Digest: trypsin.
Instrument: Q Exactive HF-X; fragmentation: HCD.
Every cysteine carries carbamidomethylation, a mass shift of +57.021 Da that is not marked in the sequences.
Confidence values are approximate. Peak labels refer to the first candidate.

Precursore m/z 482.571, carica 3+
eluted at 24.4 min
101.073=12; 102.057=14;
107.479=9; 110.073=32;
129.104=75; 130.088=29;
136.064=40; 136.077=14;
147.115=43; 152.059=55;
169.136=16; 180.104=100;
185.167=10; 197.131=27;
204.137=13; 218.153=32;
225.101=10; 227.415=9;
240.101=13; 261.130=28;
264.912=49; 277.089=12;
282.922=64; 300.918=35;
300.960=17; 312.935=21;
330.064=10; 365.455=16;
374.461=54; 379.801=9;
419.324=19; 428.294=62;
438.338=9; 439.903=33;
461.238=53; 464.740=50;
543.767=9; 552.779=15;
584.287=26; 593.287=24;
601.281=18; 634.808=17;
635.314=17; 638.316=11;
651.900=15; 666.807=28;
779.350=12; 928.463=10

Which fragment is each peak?
147.115: y1; 218.153: y2; 428.294: y4; 928.463: y8; 464.740: y8²⁺; 593.287: y10²⁺; 666.807: y11²⁺; 261.130: b2; 129.104: y1-H2O; 130.088: y1-NH3; 584.287: y10-H2O²⁺; 634.808: y11-CH4SO²⁺; 197.131: b2-CH4SO; 461.238: precursor-CH4SO³⁺; 101.073: Q immonium; 102.057: E immonium; 110.073: H immonium; 635.314: y11-CH4SO²⁺ isotope

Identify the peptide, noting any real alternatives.
LM[Oxidation]EQESM[Oxidation]HPIAK
Confidence in the match: confident

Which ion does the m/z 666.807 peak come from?
m/z 666.807 = y11²⁺; the last 11 residues (MEQESMHPIAK), charge 2+.